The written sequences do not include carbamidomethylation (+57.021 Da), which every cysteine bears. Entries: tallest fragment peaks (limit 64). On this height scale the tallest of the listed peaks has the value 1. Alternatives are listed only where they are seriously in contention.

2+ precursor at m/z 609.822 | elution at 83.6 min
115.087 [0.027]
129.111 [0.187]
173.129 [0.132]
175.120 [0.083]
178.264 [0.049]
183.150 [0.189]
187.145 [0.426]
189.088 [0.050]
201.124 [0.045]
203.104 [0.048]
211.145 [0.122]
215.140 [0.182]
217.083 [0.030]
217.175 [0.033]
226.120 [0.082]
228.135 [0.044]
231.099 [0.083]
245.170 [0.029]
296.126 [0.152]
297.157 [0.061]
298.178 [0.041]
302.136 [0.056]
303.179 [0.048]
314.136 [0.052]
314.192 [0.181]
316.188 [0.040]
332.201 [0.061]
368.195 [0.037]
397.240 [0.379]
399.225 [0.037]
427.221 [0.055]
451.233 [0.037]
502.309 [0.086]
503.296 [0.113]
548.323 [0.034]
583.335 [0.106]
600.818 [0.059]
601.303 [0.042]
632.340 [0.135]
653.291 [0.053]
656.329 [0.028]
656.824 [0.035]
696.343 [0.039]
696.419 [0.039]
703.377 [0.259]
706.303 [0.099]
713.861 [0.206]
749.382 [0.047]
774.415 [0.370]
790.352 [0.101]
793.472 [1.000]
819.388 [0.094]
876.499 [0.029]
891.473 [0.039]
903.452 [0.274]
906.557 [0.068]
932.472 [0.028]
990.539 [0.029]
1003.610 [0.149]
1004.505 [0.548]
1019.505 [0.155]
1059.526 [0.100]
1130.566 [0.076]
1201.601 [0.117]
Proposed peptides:
- TLTEAAESLGAR, 0.99
Modified residues: none
Calculated mass: 1217.6252 Da
Cleavages seen: 8 of 11
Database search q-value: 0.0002
Species: Rhizobium etli
Measured neutral mass: 1217.629 Da
Order not shown by the fragments: T1-L2, S8-L9, G10-A11
Marked peaks:
ion	m/z
y1	175.120
a2	187.145
b2	215.140
b3-H2O	298.178
internal-TEA	302.136
y3	303.179
b3	316.188
b4-H2O	427.221
y5	503.296
precursor-H2O(2+)	600.818
y6	632.340
y7	703.377
y8	774.415
y9	903.452
y10	1004.505

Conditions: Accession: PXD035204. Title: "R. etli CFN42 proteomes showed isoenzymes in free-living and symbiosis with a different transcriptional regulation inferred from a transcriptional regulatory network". The sample was obtained from Rhizobium etli CFN 42. Experimental condition: strain: CFN42; material: bacteroids from root nodules; setting: symbiosis with Phaseolus vulgaris; time: 18 days post-inoculation. Protein digestion was performed with trypsin. Instrument = LTQ; fragmentation = HCD.